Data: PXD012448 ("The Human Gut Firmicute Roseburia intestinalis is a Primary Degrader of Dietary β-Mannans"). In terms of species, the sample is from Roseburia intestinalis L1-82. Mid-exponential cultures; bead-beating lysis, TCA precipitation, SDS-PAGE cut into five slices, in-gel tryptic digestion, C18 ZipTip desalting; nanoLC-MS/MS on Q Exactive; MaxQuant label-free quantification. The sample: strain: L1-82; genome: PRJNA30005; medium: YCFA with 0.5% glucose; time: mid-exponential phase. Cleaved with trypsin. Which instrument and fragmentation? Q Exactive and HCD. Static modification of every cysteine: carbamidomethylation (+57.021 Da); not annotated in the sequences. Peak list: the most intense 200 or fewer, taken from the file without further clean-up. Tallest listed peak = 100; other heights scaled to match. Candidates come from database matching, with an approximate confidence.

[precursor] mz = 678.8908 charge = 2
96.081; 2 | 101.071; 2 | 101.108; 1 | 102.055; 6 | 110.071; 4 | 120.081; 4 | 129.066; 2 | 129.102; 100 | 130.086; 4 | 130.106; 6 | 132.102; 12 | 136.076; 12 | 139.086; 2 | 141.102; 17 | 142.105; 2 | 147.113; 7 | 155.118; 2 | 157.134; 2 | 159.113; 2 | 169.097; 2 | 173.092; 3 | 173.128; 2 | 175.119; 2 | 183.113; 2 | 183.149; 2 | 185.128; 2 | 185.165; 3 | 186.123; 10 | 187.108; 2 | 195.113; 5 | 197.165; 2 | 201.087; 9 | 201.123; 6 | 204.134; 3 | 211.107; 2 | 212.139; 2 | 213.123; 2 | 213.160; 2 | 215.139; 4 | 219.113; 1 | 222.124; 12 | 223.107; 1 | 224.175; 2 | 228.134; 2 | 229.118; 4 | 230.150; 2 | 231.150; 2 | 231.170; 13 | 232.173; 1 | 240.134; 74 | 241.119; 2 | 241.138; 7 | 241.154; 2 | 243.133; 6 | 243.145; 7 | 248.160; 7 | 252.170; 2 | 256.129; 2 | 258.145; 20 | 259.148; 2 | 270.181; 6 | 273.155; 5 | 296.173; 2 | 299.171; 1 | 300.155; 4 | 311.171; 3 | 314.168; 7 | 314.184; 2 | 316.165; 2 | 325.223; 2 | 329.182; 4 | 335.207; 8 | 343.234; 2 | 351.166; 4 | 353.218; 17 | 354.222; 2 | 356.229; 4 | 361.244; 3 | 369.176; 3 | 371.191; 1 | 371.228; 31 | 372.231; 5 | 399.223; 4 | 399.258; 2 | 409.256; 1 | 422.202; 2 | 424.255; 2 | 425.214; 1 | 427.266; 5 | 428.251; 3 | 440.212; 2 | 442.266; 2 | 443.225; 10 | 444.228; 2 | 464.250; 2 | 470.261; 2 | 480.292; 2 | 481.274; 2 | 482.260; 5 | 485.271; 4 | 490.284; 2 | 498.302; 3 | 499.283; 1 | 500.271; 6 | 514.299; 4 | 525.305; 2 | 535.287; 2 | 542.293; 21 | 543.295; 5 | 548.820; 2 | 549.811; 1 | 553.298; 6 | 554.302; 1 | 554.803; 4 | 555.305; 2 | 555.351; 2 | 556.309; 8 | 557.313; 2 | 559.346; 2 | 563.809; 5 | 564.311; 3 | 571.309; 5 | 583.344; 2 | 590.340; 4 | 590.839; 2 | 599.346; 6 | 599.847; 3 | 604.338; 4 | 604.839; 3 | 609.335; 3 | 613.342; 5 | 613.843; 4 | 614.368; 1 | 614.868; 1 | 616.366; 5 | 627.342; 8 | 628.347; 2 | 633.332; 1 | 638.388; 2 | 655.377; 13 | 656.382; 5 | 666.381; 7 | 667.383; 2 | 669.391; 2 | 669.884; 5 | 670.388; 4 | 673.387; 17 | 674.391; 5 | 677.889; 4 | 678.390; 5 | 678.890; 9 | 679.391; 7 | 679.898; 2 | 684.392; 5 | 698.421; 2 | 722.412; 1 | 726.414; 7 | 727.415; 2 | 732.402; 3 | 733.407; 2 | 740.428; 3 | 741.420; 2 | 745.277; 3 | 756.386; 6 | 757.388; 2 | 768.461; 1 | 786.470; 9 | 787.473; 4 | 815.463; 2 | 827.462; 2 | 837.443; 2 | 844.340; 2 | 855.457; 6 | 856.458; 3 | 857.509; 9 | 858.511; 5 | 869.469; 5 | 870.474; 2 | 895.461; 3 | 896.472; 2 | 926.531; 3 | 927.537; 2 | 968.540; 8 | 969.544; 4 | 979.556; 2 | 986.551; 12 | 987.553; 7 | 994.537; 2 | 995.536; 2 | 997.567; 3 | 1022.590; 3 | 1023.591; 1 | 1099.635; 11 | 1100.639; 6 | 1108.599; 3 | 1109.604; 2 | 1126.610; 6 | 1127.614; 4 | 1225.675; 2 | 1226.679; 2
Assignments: 101.108 = imm. K, 102.055 = a1, 132.102 = y1, 157.134 = internal AL-CO, 173.092 = internal EA-CO, 185.128 = internal AL, 186.123 = internal GK, 201.087 = internal EA, 201.123 = internal EV-CO, 211.107 = internal EV-H2O, 213.160 = y2-H2O, 215.139 = internal IE-CO, 228.134 = internal LGG, 229.118 = internal EV, 230.150 = a2, 231.170 = y2, 232.173 = y2 isotope, 240.134 = b2-H2O, 241.119 = b2-NH3, 241.138 = b2-H2O isotope, 243.133 = internal IE, 243.145 = internal GGK, 258.145 = b2, 259.148 = b2 isotope, 299.171 = internal ALGG, 300.155 = internal AEV, 311.171 = internal KAE-H2O, 314.184 = internal GGKA, 329.182 = internal KAE, 343.234 = a3, 353.218 = b3-H2O, 354.222 = b3-H2O isotope, 356.229 = internal LGGK, 371.191 = internal EALG, 371.228 = b3, 372.231 = b3 isotope, 428.251 = internal KAEV, 442.266 = internal KIEA, 482.260 = b4-H2O, 485.271 = y10-NH3++, 490.284 = b10-H2O++, 499.283 = b10++, 500.271 = b4, 553.298 = b5-H2O, 554.302 = b5-H2O isotope, 554.803 = b11-H2O++, 555.305 = b11-H2O++ isotope, 559.346 = y5, 563.809 = b11++, 564.311 = b11++ isotope, 571.309 = b5, 604.338 = b12-H2O++, 604.839 = b12-H2O++ isotope, 613.342 = b12++, 613.843 = b12++ isotope, 614.368 = y12++, 614.868 = y12++ isotope, 616.366 = y6, 655.377 = y7-H2O, 656.382 = y7-H2O isotope, 666.381 = b6-H2O, 667.383 = b6-H2O isotope, 669.884 = p-H2O++, 670.388 = p-H2O++ isotope, 673.387 = y7, 674.391 = y7 isotope, 678.890 = p++, 679.391 = p++ isotope, 679.898 = p++ 2nd isotope, 684.392 = b6, 741.420 = b7, 768.461 = y8-H2O, 786.470 = y8, 787.473 = y8 isotope, 857.509 = y9, 858.511 = y9 isotope, 926.531 = b9, 927.537 = b9 isotope, 968.540 = y10-H2O, 969.544 = y10-H2O isotope, 979.556 = b10-H2O, 986.551 = y10, 987.553 = y10 isotope, 997.567 = b10, 1099.635 = y11, 1100.639 = y11 isotope, 1108.599 = b11-H2O, 1109.604 = b11-H2O isotope, 1126.610 = b11, 1127.614 = b11 isotope, 1225.675 = b12, 1226.679 = b12 isotope
Suggested sequence: EKIEALGGKAEVI
Probability correct: 99%
PTMs: none
Molecular formula: C60H105N15O20
Theoretical neutral mass: 1355.7660 Da
Mass error: +0.7 ppm
Bond coverage: 12 of 12
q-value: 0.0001
Protein's organism: Roseburia intestinalis
Precursor neutral mass: 1355.767 Da